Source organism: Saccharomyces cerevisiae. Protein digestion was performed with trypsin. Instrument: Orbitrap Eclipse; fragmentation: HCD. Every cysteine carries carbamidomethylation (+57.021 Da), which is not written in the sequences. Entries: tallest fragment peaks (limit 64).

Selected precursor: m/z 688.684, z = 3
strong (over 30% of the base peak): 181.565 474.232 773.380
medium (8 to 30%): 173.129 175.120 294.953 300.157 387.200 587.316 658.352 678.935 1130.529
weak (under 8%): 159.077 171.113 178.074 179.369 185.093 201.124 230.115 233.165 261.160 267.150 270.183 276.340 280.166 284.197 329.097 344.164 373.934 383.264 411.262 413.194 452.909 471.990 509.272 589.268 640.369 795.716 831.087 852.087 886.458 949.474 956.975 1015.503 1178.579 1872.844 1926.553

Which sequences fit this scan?
SAAPSIIFFDEIDALSPDR, probability 0.99

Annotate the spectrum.
b2 (159.077), y1 (175.120), b3 (230.115), int IDA (300.157), y3 (387.200), int PSII (411.262), y4 (474.232), b6-H2O (509.272), y5 (587.316), b7 (640.369), y6 (658.352), y7 (773.380), y8 (886.458), y9 (1015.503), y10 (1130.529), b11 (1178.579)

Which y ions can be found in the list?
y1, y3, y4, y5, y6, y7, y8, y9 and y10.

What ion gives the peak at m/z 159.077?
m/z 159.077 is assigned as b2, that is, the first 2 residues (SA), charge 1+.

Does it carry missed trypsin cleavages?
No missed cleavages.